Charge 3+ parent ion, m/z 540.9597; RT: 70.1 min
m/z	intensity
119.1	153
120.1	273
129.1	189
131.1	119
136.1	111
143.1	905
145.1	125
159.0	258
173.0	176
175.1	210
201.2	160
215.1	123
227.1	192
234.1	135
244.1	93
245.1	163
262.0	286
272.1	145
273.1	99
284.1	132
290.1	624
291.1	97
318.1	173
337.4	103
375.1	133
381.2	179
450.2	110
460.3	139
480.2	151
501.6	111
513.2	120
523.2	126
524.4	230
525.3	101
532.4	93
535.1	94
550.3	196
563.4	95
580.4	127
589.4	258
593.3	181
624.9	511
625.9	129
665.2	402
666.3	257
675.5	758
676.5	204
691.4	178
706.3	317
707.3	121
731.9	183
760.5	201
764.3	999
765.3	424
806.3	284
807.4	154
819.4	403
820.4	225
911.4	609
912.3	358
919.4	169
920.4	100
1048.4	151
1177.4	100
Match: TGLTAEEIDQLFKR (0.99)
Precursor error: +3.3 ppm; Bond coverage: 12 of 13; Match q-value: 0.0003; From protein: EF-hand domain-containing protein (A0A913X2K3); Organism: Exaiptasia diaphana; Neutral mass: 1619.857 Da; Order not fixed by the main ion series: F12-K13
Fragment assignments: y1 (175.1), y3 (450.2), y4 (563.4), y5 (691.4), y6 (806.3), y7 (919.4), y7^2 (460.3), y8 (1048.4), y9 (1177.4), y9^2 (589.4), y10^2 (624.9), y11^2 (675.5), y12^2 (731.9), y13^2 (760.5), b2 (159.0), b3 (272.1), a2 (131.1), a3 (244.1), precursor-H2O^3 (535.1), immonium F (120.1), y6 isotope (807.4), y7 isotope (920.4)

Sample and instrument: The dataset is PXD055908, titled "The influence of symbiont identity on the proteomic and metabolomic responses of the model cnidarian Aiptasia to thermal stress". Origin (species): Exaiptasia diaphana. The protease here was trypsin. Tandem mass spectra were obtained on Orbitrap Fusion Lumos by means of HCD fragmentation. Fragment m/z values are accurate only to about 0.5.